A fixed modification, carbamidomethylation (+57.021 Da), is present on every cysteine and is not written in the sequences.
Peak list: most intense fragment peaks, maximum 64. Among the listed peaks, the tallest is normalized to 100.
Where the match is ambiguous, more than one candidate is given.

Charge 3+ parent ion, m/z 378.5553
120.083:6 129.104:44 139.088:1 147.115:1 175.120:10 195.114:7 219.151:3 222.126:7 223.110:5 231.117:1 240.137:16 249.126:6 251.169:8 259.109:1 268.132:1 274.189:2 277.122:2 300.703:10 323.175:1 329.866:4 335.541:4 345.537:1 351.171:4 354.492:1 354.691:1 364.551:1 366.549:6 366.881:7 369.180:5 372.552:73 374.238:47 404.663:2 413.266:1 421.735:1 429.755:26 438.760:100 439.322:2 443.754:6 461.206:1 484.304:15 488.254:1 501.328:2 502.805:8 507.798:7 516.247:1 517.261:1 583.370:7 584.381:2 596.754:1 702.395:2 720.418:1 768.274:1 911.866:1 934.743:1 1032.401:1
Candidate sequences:
#1 EKEFVARVR (99%)
Mods: none | Elemental formula: C50H84N16O14 | Monoisotopic mass: 1132.6353 Da | Precursor error: +7.7 ppm | Order taken from the database: A6-R7
Peaks accounted for: imm(F) 120.083; y1 175.120; b2-H2O 240.137; int(EF-CO) 249.126; y4^2 251.169; int(EF-H2O) 259.109; y2 274.189; int(EF) 277.122; y5^2 300.703; y8^3 335.541; b3-H2O 369.180; precursor-H2O^3 372.552; y6^2 374.238; y3-NH3 413.266; b7-H2O^2 421.735; y7-H2O^2 429.755; y7^2 438.760; y4-NH3 484.304; y4 501.328; y8^2 502.805; b4-H2O 516.247; y5-NH3 583.370

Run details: Biological source: Homo sapiens. Protein digestion was performed with trypsin. Fragment ions were generated by HCD.